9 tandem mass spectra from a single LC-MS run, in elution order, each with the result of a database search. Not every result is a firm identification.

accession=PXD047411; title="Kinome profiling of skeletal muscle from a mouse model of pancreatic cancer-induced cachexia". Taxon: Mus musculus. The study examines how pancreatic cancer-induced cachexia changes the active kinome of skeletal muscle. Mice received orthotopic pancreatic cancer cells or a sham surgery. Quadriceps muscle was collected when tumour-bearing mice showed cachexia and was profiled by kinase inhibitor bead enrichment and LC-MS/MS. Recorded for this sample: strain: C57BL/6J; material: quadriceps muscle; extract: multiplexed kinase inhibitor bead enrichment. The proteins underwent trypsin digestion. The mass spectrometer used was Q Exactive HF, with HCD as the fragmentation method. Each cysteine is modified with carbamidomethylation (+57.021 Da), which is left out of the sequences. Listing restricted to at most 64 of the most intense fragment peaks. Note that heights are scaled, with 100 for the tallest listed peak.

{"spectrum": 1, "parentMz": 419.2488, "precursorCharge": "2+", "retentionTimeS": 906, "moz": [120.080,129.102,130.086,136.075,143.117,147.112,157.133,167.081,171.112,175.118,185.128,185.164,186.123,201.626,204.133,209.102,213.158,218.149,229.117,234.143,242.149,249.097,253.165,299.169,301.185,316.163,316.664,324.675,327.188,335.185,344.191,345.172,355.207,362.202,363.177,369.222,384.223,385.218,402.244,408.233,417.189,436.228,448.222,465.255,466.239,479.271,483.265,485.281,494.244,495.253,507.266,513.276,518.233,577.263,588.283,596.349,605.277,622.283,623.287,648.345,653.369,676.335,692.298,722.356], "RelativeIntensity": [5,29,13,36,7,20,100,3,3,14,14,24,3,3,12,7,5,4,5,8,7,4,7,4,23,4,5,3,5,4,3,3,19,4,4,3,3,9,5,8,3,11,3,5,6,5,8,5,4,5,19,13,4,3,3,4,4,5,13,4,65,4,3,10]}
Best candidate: AIGIQHAK (confident)
Modifications: none
Elemental formula: C37H64N12O10
Theoretical neutral mass: 836.4868 Da
Bond coverage: 6 of 7
From protein: Nebulin (Neb, A0A571BF58)
Protein positions: 4472-4479
Assigned peaks: 147.112 -> y1 +K | 218.149 -> y2 +A | 355.207 -> y3 +H | 483.265 -> y4 +Q | 596.349 -> y5 +I | 653.369 -> y6 +G | 327.188 -> y6(2+) | 185.128 -> b2 +AI | 242.149 -> b3 +G | 129.102 -> y1-H2O | 130.086 -> y1-NH3 | 465.255 -> y4-H2O | 466.239 -> y4-NH3 | 157.133 -> a2 | 143.117 -> int. IG-CO | 171.112 -> int. IG | 209.102 -> int. HA | 299.169 -> int. GIQ | 436.228 -> int. GIQH

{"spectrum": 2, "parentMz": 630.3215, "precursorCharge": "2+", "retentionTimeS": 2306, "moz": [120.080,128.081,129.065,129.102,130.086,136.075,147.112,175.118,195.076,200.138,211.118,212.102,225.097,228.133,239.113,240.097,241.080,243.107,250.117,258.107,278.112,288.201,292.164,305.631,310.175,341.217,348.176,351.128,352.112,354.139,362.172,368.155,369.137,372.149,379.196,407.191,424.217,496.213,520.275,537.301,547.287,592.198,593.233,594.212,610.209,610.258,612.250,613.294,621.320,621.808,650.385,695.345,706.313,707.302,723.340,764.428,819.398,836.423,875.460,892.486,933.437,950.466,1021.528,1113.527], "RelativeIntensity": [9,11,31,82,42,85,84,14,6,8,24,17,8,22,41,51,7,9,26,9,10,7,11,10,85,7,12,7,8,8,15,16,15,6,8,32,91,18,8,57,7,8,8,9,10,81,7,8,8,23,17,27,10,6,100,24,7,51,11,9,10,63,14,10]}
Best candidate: QQE[Dehydrated]QNIINYK (leaning)
Assigned peaks: 147.112 -> y1 +K | 310.175 -> y2 +Y | 424.217 -> y3 +N | 537.301 -> y4 +I | 650.385 -> y5 +I | 764.428 -> y6 +N | 892.486 -> y7 +Q | 368.155 -> b3 +QQE[Dehydrated] | 496.213 -> b4 +Q | 610.258 -> b5 +N | 723.340 -> b6 +I | 836.423 -> b7 +I | 950.466 -> b8 +N | 1113.527 -> b9 +Y | 129.102 -> y1-H2O | 130.086 -> y1-NH3 | 292.164 -> y2-H2O | 407.191 -> y3-NH3 | 520.275 -> y4-NH3 | 875.460 -> y7-NH3 | 239.113 -> b2-H2O | 240.097 -> b2-NH3 | 351.128 -> b3-NH3 | 593.233 -> b5-NH3 | 706.313 -> b6-NH3 | 819.398 -> b7-NH3 | 933.437 -> b8-NH3 | 695.345 -> a6 | 621.320 -> precursor-H2O(2+) | 621.808 -> precursor-NH3(2+) | 200.138 -> int. NI-CO | 228.133 -> int. NI | 243.107 -> int. QN | 250.117 -> int. NY-CO | 278.112 -> int. NY | 341.217 -> int. NII | 354.139 -> int. E[Dehydrated]QN | 136.075 -> imm Y

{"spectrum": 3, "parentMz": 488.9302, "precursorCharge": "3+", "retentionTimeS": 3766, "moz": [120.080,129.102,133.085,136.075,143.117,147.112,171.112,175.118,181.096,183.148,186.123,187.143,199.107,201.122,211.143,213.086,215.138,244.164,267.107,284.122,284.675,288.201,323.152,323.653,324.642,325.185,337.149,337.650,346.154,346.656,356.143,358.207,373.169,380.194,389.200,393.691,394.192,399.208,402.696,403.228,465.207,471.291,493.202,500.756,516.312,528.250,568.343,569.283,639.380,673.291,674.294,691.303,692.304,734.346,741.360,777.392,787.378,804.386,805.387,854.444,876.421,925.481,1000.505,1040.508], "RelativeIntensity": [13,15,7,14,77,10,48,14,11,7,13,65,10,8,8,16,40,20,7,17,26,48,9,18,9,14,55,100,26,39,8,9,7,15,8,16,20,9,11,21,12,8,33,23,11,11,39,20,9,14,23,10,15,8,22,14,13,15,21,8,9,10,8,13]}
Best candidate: TLLPDALNVEHSR (confident)
Modifications: none
Elemental formula: C63H105N19O21
Theoretical neutral mass: 1463.7732 Da
Bond coverage: 9 of 12
From protein: Nebulin (Neb, A0A571BF58)
Protein positions: 1652-1664
Assigned peaks: 175.118 -> y1 +R | 399.208 -> y3 +HS | 528.250 -> y4 +E | 741.360 -> y6 +NV | 854.444 -> y7 +L | 925.481 -> y8 +A | 1040.508 -> y9 +D | 569.283 -> y10(2+) +P | 215.138 -> b2 +TL | 187.143 -> a2

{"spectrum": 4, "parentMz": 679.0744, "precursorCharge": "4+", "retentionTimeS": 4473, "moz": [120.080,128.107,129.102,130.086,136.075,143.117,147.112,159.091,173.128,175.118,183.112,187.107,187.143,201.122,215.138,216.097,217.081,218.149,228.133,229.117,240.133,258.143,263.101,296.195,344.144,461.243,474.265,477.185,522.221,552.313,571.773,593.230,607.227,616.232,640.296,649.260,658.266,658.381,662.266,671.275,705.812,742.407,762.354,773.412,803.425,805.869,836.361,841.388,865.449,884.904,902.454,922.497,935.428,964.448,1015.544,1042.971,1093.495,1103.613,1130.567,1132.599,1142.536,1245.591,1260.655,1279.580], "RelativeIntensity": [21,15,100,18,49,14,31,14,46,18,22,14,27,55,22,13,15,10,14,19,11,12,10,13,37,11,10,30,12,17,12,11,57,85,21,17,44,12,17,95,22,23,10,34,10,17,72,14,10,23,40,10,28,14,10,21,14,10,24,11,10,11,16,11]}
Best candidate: VTLTDVSQTSASLMWEKPEHD[Dehydrated]GGSR (tentative); alternatively VTLTDVSQTSASLMWEKPEHDGGS[Dehydrated]R (doubtful); alternatively VTLTDVSQTSASLMWEKPE[Dehydrated]HDGGSR (doubtful)
Too few site-determining ions to place the modification firmly.
From protein: Titin (Ttn, A2ASS6)
Protein positions: 26008-26032
Assigned peaks, taking the likeliest candidate: 175.118 -> y1 +R | 836.361 -> y8 | 964.448 -> y9 +K | 1093.495 -> y10 +E | 1279.580 -> y11 +W | 640.296 -> y11(2+) | 705.812 -> y12(2+) +M | 762.354 -> y13(2+) +L | 805.869 -> y14(2+) +S | 841.388 -> y15(2+) +A | 884.904 -> y16(2+) +S | 935.428 -> y17(2+) +T | 1042.971 -> y19(2+) +SQ | 201.122 -> b2 +VT | 183.112 -> b2-H2O | 296.195 -> b3-H2O | 173.128 -> a2 | 159.091 -> imm W

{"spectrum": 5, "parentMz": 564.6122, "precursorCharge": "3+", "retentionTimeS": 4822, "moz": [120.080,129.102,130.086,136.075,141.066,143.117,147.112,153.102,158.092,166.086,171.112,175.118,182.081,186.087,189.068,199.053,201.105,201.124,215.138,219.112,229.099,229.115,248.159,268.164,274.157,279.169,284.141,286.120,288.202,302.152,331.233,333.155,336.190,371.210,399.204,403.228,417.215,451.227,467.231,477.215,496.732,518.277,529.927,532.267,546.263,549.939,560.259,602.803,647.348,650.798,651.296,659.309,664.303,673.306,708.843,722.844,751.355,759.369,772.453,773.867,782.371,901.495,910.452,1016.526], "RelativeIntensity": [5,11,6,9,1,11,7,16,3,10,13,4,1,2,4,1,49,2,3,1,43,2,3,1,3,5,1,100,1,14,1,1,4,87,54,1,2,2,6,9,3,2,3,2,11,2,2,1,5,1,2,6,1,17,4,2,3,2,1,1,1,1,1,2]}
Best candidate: not identified

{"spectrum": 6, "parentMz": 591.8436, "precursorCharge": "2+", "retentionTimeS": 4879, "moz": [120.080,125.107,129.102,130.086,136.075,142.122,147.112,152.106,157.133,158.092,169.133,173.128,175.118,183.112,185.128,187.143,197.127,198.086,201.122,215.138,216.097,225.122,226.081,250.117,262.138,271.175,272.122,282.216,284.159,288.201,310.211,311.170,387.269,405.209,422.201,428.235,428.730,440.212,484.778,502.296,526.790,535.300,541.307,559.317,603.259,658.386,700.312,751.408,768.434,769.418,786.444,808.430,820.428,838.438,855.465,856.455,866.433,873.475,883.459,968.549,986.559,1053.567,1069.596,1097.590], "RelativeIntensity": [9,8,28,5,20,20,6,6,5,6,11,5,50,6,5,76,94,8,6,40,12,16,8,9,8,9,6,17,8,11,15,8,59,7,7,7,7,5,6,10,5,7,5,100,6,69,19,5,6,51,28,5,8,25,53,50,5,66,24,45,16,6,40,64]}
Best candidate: ITLS[Dehydrated]QVGDVLR (fairly confident)
Modifications: dehydration on S4
Elemental formula: C52H91N15O16
Theoretical neutral mass: 1181.6768 Da
Bond coverage: 10 of 10
From protein: Myosin light chain 1/3, skeletal muscle isoform (Myl1, P05977)
Protein positions: 64-74
Assigned peaks: 175.118 -> y1 +R | 288.201 -> y2 +L | 387.269 -> y3 +V | 502.296 -> y4 +D | 559.317 -> y5 +G | 658.386 -> y6 +V | 786.444 -> y7 +Q | 855.465 -> y8 +S[Dehydrated] | 428.235 -> y8(2+) | 968.549 -> y9 +L | 484.778 -> y9(2+) | 1069.596 -> y10 +T | 535.300 -> y10(2+) | 215.138 -> b2 +IT | 158.092 -> y1-NH3 | 271.175 -> y2-NH3 | 541.307 -> y5-H2O | 768.434 -> y7-H2O | 769.418 -> y7-NH3 | 838.438 -> y8-NH3 | 526.790 -> y10-NH3(2+) | 197.127 -> b2-H2O | 310.211 -> b3-H2O | 187.143 -> a2 | 183.112 -> int. LS[Dehydrated] | 198.086 -> int. S[Dehydrated]Q | 272.122 -> int. VGD | 284.159 -> int. TLS[Dehydrated] | 311.170 -> int. LS[Dehydrated]Q

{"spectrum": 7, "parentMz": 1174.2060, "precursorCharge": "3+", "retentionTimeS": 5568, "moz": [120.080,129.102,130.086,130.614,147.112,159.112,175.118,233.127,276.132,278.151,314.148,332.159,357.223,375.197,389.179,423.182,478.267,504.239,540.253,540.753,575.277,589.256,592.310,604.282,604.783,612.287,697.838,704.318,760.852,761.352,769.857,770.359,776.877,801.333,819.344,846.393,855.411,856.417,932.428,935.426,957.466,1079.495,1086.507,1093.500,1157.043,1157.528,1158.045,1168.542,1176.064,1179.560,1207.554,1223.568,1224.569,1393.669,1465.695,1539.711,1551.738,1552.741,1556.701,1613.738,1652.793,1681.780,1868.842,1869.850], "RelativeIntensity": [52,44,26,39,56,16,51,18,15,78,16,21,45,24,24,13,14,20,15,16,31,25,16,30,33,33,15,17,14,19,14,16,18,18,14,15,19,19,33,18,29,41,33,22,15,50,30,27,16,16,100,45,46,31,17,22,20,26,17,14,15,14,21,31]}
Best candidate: not identified

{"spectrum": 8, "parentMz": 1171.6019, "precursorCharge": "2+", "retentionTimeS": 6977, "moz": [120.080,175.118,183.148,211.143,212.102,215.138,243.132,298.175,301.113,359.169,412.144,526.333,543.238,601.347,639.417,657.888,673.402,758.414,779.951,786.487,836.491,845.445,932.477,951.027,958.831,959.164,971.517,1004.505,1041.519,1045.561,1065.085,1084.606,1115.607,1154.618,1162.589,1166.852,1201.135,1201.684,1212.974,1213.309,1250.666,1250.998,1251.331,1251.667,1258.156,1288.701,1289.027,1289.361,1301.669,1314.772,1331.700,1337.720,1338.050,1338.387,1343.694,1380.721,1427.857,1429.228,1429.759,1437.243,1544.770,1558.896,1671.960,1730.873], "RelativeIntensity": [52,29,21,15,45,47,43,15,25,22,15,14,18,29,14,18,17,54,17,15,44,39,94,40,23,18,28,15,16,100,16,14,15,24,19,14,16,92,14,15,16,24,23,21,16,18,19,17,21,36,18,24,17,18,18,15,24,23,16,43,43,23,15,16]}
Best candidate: none found

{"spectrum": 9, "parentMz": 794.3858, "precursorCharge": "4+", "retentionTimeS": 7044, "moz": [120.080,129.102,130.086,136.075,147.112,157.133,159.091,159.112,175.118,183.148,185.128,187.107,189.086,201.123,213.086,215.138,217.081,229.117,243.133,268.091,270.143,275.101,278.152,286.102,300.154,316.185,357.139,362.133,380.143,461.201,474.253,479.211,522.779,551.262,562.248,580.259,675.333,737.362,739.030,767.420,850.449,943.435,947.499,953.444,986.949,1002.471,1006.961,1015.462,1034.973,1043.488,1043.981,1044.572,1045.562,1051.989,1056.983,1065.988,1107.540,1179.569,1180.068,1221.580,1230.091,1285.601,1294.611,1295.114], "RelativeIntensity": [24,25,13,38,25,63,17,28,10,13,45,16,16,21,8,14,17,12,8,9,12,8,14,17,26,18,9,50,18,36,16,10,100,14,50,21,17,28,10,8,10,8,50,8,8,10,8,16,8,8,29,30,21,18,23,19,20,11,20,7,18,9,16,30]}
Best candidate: LADTSVETGSPIVLEATYSGTPPISVSWMK with a potassium ion in place of a proton (+37.956 Da) (unlocalised) (tentative)
Assigned peaks: 147.112 -> y1 +K | 278.152 -> y2 +M | 551.262 -> y4 +SW | 737.362 -> y6 +SV | 850.449 -> y7 +I | 947.499 -> y8 +P | 474.253 -> y8(2+) | 522.779 -> y9(2+) +P | 1002.471 -> y18(2+) | 1107.540 -> y20(2+) +PI | 1179.569 -> y22(2+) +GS | 1230.091 -> y23(2+) +T | 1294.611 -> y24(2+) +E | 185.128 -> b2 +LA | 300.154 -> b3 +D | 129.102 -> y1-H2O | 130.086 -> y1-NH3 | 1221.580 -> y23-NH3(2+) | 1285.601 -> y24-H2O(2+) | 943.435 -> b10-H2O | 157.133 -> a2 | 159.112 -> int. SV-CO | 187.107 -> int. SV | 189.086 -> int. TS | 201.123 -> int. IS | 217.081 -> int. DT | 229.117 -> int. VE | 136.075 -> imm Y | 159.091 -> imm W | 1180.068 -> y22(2+) iso1 | 1295.114 -> y24(2+) iso1